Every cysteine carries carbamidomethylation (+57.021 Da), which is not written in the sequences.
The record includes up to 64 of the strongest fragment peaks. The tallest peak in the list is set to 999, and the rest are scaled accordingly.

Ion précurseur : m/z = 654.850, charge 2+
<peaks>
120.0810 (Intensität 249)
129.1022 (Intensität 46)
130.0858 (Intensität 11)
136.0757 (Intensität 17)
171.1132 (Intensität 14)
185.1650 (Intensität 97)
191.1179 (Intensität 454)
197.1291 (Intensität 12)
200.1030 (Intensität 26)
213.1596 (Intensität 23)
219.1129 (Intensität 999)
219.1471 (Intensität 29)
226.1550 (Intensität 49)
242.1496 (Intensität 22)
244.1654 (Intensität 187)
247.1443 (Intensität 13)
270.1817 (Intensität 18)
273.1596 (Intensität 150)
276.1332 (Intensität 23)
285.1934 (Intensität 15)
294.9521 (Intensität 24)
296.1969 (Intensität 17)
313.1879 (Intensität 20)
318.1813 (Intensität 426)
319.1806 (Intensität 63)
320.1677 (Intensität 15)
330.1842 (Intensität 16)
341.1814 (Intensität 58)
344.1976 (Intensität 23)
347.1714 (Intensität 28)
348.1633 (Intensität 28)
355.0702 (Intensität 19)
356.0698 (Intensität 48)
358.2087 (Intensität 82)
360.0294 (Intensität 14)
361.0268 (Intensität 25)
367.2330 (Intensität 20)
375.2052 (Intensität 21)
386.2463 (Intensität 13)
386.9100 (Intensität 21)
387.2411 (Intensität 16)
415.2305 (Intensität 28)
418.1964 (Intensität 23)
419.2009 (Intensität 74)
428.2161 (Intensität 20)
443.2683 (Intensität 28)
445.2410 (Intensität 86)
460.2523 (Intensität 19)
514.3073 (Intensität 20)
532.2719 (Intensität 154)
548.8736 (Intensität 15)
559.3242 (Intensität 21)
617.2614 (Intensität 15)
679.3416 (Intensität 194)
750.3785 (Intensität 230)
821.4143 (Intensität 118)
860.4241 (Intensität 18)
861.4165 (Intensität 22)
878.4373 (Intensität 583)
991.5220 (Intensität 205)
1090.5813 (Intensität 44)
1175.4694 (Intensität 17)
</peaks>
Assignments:
* 120.0810 = immonium F
* 129.1022 = y1-H2O+
* 130.0858 = y1-NH3+
* 171.1132 = int. LG
* 185.1650 = int. VL-CO
* 191.1179 = a2+
* 200.1030 = int. GAA
* 213.1596 = int. VL
* 219.1129 = b2+
* 219.1471 = int. FV-CO
* 226.1550 = y2-H2O+
* 242.1496 = int. LGA
* 244.1654 = y2+
* 247.1443 = int. FV
* 270.1817 = int. VLG
* 313.1879 = int. LGAA
* 318.1813 = b3+
* 341.1814 = y3-NH3+
* 347.1714 = int. GAAF
* 358.2087 = y3+
* 428.2161 = y4-NH3+
* 445.2410 = y4+
* 532.2719 = y5+
* 559.3242 = b6+
* 679.3416 = y6+
* 750.3785 = y7+
* 821.4143 = y8+
* 860.4241 = y9-H2O+
* 861.4165 = y9-NH3+
* 878.4373 = y9+
* 991.5220 = y10+
* 1090.5813 = y11+
Proposed peptide: AFVLGAAFSSNPK [firm, 99%]
Modifications: none | Elemental formula: C61H93N15O17 | Theoretical neutral mass: 1307.6874 Da | Bond coverage: 10 of 12 | Organism: Homo sapiens | Neutral mass: 1307.685 Da

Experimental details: Sample species: Homo sapiens. Acquired with HCD fragmentation.